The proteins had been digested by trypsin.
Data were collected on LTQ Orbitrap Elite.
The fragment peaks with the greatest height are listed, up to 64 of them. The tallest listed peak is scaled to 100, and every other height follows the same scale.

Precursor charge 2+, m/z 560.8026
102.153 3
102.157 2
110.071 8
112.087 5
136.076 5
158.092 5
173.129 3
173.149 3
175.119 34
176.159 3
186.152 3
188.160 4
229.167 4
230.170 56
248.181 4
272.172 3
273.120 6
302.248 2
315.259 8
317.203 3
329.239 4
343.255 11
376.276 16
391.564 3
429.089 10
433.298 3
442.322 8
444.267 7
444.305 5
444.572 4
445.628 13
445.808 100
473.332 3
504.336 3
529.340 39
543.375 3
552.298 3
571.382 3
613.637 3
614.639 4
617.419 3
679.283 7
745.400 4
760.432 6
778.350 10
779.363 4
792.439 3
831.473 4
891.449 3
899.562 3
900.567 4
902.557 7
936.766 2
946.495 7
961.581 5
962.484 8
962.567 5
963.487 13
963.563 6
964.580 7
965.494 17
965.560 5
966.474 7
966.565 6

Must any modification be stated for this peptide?
Yes - a TMT 6/10/11-plex tag on the N-terminus and carbamidomethylation on C4.

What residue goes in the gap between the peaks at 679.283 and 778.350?
With a residue mass of 99.068, valine (V) matches the gap of 99.067.

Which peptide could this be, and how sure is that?
- [TMT6plex]-IVTC[Carbamidomethyl]GADR (confidence 0.99)

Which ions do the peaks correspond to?
y1 175.119 | y6 679.283 | y7 778.350 | b1 343.255 | b2 442.322 | b3 543.375 | b5 760.432 | b6 831.473 | b7 946.495 | y1-17 158.092 | y2-17 273.120 | a1 315.259 | p-17^2+ 552.298 | imm R-17 112.087 | tag ion 230.170

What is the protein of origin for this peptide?
Actin-related protein 2/3 complex subunit 1A (Arpc1a, Q99PD4), residues 67 to 74.

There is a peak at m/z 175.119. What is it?
The peak at m/z 175.119 comes from y1, that is, the last residue (R), charge 1+.

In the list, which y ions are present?
y1, y6 and y7.